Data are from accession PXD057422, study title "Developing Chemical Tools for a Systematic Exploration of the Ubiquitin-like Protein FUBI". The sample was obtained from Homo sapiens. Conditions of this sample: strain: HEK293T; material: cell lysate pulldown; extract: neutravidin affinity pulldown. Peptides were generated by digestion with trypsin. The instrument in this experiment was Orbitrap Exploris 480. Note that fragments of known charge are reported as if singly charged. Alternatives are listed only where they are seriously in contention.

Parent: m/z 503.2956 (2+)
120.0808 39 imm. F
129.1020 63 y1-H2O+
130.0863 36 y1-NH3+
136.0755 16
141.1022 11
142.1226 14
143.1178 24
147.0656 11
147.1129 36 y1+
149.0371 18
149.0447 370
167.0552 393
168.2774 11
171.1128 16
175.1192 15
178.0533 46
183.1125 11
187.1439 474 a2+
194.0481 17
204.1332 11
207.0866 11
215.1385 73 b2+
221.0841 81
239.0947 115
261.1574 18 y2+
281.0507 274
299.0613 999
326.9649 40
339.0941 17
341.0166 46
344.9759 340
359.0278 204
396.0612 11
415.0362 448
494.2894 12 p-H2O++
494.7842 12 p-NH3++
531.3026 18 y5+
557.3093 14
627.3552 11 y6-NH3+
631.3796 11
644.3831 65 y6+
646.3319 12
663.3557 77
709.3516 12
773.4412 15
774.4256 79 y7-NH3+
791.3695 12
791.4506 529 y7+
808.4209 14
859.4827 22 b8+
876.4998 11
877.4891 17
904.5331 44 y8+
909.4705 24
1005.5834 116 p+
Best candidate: TIFIRGGNK (99%)
PTMs: none; Elemental formula: C45H76N14O12; Mass error: -0.1 ppm; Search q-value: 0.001; Neutral mass: 1004.577 Da; Termini: one end was not made by the enzyme